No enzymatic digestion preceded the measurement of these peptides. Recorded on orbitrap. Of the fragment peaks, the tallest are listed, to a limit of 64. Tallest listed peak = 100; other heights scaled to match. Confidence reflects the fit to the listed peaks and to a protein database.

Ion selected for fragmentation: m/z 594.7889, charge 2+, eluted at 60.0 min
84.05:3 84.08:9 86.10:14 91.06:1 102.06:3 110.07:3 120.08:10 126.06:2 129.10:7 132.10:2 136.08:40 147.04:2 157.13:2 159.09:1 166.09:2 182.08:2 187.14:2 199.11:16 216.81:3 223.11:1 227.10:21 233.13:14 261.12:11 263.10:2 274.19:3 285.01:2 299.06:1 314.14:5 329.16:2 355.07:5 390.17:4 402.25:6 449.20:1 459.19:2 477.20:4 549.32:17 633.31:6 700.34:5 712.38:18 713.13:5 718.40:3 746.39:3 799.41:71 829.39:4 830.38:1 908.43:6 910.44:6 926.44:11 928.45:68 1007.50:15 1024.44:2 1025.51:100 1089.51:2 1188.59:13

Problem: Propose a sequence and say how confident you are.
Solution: {"YPESYFQRV": "almost certain, 99%"}

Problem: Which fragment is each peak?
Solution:
84.05	immonium E-H2O
102.06	immonium E
120.08	immonium F
136.08	immonium Y
199.11	int PE-CO
227.10	int PE
233.13	a2
261.12	b2
274.19	y2
314.14	int PES
390.17	b3
402.25	y3
449.20	a4
459.19	b4-H2O
477.20	b4
549.32	y4
712.38	y5
799.41	y6
910.44	y7-H2O
928.45	y7
1007.50	y8-H2O
1025.51	y8

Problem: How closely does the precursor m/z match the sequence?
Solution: Calc. m/z 594.7878, error +1.8 ppm.

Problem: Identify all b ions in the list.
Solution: b2, b3 and b4.